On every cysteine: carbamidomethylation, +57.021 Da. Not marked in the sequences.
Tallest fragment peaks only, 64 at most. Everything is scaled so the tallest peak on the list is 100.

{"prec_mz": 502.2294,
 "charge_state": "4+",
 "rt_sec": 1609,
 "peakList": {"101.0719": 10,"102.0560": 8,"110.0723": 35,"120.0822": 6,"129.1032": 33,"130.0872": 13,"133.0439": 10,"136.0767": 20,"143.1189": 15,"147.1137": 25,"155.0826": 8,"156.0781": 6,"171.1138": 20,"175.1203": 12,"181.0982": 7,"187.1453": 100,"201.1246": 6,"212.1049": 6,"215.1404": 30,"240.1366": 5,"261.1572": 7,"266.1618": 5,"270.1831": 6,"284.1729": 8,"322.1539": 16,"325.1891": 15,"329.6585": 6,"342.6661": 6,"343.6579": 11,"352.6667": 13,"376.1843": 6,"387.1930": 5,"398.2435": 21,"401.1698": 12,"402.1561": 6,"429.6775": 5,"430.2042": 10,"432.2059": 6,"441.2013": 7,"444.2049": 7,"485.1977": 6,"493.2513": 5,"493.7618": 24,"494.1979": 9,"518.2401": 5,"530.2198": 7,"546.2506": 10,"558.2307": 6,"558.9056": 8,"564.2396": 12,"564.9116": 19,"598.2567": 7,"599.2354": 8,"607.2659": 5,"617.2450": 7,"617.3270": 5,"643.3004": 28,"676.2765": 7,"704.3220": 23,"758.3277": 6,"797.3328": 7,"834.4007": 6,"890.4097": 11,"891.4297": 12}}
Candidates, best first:
  TLTPGGHAEHDGQ[Deamidated]PYCHK - 0.90
Molecular formula: C85H124N26O29S
Calculated mass: 2004.8748 Da
Explained intensity: 45%
Cleavages seen: 8 of 17
Protein: Cysteine-rich protein 2 (CRIP2, P52943)
Residues: 159-176
Protein's organism: Homo sapiens
Neutral mass: 2004.888 Da
Order not fixed by the main ion series: T1-L2, G5-Q13
Fragment assignments: 147.1137 = y1 | 284.1729 = y2 | 444.2049 = y3 | 607.2659 = y4 | 704.3220 = y5 | 352.6667 = y5²⁺ | 797.3328 = y14²⁺ | 564.2396 = y15³⁺ | 215.1404 = b2 | 129.1032 = y1-H2O | 130.0872 = y1-NH3 | 266.1618 = y2-H2O | 187.1453 = a2 | 212.1049 = internal PGG | 102.0560 = immonium E | 110.0723 = immonium H | 133.0439 = immonium C(cam) | 136.0767 = immonium Y

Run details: The specimen is from Homo sapiens. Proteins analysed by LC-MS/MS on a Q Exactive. Sample conditions: method: Q Exactive, LC-MS/MS. The proteins had been digested by trypsin. Method used for fragmentation: HCD.